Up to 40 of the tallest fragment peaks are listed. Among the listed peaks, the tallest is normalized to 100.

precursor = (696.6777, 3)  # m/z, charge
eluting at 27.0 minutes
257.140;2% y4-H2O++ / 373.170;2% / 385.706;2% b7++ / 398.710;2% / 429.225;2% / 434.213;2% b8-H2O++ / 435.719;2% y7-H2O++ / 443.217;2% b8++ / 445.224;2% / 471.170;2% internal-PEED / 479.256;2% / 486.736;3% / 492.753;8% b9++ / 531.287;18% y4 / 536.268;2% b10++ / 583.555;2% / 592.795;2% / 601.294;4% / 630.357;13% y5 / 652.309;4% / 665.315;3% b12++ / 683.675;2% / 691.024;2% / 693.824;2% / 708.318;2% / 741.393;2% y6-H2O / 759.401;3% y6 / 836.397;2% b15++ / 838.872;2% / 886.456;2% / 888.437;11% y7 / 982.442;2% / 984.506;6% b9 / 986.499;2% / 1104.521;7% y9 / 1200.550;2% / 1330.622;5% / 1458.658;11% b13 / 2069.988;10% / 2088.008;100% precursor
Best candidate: KGTKPEEDVSEEEVNEIR [firm]
Chemical formula: C86H142N24O36
Mass error: +4.5 ppm
Matched intensity: 77%
Source protein: DinB-like domain-containing protein (Fjoh_0739, A5FM01)
Precursor neutral mass: 2087.011 Da
Order not shown by the fragments: K1-E7, E16-R18

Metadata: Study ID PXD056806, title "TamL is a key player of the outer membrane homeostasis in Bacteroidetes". The sample originates from Flavobacterium johnsoniae. Sample details: medium: CYE medium. The digest was prepared with trypsin. For these measurements the instrument was timsTOF Pro.